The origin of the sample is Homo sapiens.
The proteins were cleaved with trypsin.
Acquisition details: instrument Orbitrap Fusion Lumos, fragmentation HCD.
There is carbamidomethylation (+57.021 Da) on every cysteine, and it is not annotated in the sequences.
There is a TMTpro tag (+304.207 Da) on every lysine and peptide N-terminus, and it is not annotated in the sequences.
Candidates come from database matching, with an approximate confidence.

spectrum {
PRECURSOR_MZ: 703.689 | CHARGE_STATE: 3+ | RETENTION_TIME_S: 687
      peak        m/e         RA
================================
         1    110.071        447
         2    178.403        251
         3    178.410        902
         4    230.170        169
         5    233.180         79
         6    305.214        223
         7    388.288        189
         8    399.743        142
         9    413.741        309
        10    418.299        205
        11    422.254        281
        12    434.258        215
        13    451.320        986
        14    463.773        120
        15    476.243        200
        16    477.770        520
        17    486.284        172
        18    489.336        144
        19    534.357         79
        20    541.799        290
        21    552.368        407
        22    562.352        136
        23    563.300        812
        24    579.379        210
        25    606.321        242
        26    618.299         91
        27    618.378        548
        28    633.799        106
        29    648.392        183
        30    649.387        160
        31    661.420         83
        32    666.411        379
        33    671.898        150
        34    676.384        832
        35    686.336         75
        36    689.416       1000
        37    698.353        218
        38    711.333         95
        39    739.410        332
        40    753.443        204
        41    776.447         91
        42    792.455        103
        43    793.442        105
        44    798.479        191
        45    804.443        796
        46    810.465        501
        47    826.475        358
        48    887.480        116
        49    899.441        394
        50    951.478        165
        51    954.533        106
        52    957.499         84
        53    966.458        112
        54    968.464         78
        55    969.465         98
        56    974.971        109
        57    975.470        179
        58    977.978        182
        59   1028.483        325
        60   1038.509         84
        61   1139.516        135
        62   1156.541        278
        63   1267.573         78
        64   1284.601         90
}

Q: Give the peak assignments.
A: whole tag at 305.21, b1 at 434.26, y1 at 451.32, y2-H2O at 534.36, y2 at 552.37, b2 at 563.30, a3 at 648.39, y3-NH3 at 649.39, y3 at 666.41, b3 at 676.38, y4 at 753.44, a4 at 776.45, y5-H2O at 792.46, y5-NH3 at 793.44, b4 at 804.44, y5 at 810.47, b5-CH4SO at 887.48, b5 at 951.48, y6 at 957.50, b6 at 1038.51

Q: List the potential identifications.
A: EEIQM[Oxidation]SNM[Oxidation]GSNTK
Probability correct: 99%
Close rivals: none in contention

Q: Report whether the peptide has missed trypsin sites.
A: No missed cleavages.